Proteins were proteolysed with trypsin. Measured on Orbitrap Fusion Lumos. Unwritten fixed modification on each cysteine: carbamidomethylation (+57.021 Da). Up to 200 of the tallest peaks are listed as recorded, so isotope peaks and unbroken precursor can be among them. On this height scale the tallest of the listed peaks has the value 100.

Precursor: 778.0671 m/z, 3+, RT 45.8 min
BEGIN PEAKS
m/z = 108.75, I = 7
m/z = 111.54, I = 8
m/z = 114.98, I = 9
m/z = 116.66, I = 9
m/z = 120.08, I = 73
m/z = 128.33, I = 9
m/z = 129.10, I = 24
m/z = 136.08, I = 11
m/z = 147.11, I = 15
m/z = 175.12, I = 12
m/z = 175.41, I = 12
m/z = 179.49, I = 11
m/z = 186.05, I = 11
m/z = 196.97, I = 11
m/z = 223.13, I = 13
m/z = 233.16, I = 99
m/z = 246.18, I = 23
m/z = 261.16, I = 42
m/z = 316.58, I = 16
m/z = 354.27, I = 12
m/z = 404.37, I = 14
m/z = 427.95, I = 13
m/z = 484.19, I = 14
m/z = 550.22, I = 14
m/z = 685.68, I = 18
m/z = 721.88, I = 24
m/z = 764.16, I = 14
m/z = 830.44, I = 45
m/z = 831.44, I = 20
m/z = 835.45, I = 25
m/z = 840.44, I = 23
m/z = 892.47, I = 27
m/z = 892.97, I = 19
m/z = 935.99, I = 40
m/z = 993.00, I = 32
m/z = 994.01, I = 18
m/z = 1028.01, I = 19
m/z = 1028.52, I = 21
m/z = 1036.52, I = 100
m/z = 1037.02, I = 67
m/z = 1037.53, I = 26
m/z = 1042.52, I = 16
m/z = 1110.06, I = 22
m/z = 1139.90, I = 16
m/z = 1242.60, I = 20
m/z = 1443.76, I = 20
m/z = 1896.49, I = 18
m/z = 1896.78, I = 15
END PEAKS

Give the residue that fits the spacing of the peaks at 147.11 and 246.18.
Peak-to-peak difference 99.07; matches valine (V), residue mass 99.07.

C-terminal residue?
Lysine, K.

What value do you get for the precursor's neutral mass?
Evaluating 3 × (m/z − 1.00728) gives 2331.179 Da.

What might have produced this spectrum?
LFSNSNNLEDIVRPPFNEVK [very high, 99%]

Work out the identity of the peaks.
147.11: y(1); 246.18: y(2); 830.44: y(7); 721.88: y(12)^2+; 835.45: y(14)^2+; 892.47: y(15)^2+; 935.99: y(16)^2+; 993.00: y(17)^2+; 1036.52: y(18)^2+; 1110.06: y(19)^2+; 261.16: b(2); 129.10: y(1)-H2O; 1028.01: y(18)-NH3^2+; 233.16: a(2); 120.08: immonium F; 831.44: y(7) iso1; 892.97: y(15)^2+ iso1; 1028.52: y(18)-NH3^2+ iso1; 1037.02: y(18)^2+ iso1; 1037.53: y(18)^2+ iso2